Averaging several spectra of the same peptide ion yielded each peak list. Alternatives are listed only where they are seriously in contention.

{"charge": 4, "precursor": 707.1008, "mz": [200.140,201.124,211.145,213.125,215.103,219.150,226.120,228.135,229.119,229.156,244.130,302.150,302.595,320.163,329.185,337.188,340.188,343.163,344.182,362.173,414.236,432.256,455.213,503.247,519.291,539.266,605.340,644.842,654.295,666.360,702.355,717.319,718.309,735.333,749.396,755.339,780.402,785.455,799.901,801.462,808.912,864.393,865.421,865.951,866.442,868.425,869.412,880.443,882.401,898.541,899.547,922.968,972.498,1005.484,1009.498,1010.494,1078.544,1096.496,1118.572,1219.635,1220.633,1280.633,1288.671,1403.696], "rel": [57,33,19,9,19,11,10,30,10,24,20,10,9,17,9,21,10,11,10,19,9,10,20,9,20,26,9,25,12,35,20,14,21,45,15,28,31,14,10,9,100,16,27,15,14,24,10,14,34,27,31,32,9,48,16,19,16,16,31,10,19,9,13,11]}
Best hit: NLTDYGAFVDLGGVDGLLHITDMAW(kyn)K (99%)
Modified residues: oxidation to kynurenine on W25
Chemical formula: C127H193N31O40S
Calculated mass: 2824.3742 Da
Source protein: Small ribosomal subunit protein bS1 (rpsA, P0AG67)
Organism: Escherichia coli
Order not shown by the fragments: N1-L2, D4-A7, G13-V14, G16-L17, M23-A24, W25-K26
Assignments:
200.140: a2
201.124: int(DL-CO)
215.103: int(VD)
228.135: b2
229.119: int(DL)
320.163: y2-NH3
329.185: b3
337.188: y2
343.163: int(DLGG)
362.173: int(FVD)
503.247: y8^2
539.266: y4
644.842: y11^2
654.295: y5
702.355: y12^2
717.319: b7-H2O
718.309: b7-NH3
735.333: b7
755.339: y6
780.402: y14^2
799.901: y15-H2O^2
808.912: y15^2
864.393: b8-H2O
868.425: y7
882.401: b8
922.968: y17^2
972.498: y18^2
1005.484: y8
1096.496: b10
1118.572: y9
1288.671: y11
1403.696: y12

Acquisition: The analysed material came from Escherichia coli. These are HCD spectra.